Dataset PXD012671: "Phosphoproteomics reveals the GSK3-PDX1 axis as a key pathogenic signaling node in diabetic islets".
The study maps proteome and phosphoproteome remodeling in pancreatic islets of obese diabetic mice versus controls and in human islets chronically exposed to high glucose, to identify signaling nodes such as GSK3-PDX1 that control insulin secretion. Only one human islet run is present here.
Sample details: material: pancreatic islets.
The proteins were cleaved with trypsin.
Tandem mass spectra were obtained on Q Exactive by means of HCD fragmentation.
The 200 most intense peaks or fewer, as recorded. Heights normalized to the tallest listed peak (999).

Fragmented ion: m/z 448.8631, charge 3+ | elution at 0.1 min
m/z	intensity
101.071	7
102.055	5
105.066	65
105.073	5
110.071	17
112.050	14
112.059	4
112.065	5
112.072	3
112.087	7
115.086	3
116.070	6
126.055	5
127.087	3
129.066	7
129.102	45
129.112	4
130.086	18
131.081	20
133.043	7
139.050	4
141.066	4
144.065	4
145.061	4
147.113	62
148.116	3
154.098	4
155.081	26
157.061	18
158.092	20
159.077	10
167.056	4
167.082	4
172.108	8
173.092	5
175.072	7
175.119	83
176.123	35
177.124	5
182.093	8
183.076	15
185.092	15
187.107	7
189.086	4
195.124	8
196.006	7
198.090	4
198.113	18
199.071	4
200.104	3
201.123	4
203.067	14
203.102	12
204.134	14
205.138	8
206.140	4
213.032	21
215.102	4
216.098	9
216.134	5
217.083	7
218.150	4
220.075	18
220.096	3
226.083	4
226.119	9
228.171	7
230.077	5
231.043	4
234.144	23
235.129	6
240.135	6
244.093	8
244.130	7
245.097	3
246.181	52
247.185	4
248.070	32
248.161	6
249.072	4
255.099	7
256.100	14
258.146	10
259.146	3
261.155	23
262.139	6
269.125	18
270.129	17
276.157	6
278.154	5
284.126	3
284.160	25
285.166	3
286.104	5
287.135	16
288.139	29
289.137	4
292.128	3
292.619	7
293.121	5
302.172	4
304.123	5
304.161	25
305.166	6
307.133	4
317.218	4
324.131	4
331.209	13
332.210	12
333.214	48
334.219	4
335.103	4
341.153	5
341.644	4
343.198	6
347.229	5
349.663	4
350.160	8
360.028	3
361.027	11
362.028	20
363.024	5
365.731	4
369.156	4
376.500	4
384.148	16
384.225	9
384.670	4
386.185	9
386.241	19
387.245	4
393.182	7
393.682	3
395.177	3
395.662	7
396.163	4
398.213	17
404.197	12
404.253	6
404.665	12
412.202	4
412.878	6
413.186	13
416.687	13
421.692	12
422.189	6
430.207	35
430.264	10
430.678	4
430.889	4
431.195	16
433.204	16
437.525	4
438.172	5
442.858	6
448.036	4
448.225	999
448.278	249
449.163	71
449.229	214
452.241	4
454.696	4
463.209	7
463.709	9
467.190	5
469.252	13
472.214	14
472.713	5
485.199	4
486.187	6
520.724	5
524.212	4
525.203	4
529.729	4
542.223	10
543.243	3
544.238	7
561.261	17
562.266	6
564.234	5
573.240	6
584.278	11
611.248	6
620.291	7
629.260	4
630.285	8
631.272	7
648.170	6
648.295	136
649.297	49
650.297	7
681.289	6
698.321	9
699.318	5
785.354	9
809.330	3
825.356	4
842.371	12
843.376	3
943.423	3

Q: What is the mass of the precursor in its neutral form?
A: 1343.567 Da, which is the difference m/z − 1.00728 multiplied by 3.

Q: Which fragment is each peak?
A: y(1) 147.113; y(2) 261.155; y(2)^2 131.081; y(3) 398.213; y(4) 469.252; y(4)^2 235.129; y(5) 584.278; y(6) 698.321; y(6)^2 349.663; y(7) 785.354; y(7)^2 393.182; y(8) 842.371; y(8)^2 421.692; y(9) 943.423; y(9)^2 472.214; y(10)^2 529.729; y(11)^2 573.240; b(2) 200.104; b(3) 287.135; y(1)-H2O 129.102; y(1)-NH3 130.086; y(2)-NH3 244.130; y(5)-NH3^2 284.126; y(6)-NH3 681.289; y(6)-NH3^2 341.153; y(7)-NH3^2 384.670; y(8)-NH3 825.356; y(9)-H2O^2 463.209; y(10)-H2O^2 520.724; y(11)-H2O^2 564.234; b(2)-H2O 182.093; b(2)-NH3 183.076; b(3)-H2O 269.125; b(4)-H2O 384.148; b(5)-H2O 485.199; b(5)-NH3 486.187; b(6)-H2O 542.223; a(1) 101.071; a(2) 172.108; precursor-H2O^3 442.858; DAH internal 324.131; NDAH internal 438.172; imm(H) 110.071; y(1) isotope 148.116; y(7)^2 isotope 393.682; y(9)^2 isotope 472.713; y(6) isotope 699.318; y(8) isotope 843.376

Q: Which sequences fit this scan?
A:
#1 QASDTGSNDAHNK [very strong]

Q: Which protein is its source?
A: Calpastatin (CAST, P20810, Homo sapiens), residues 69 to 81.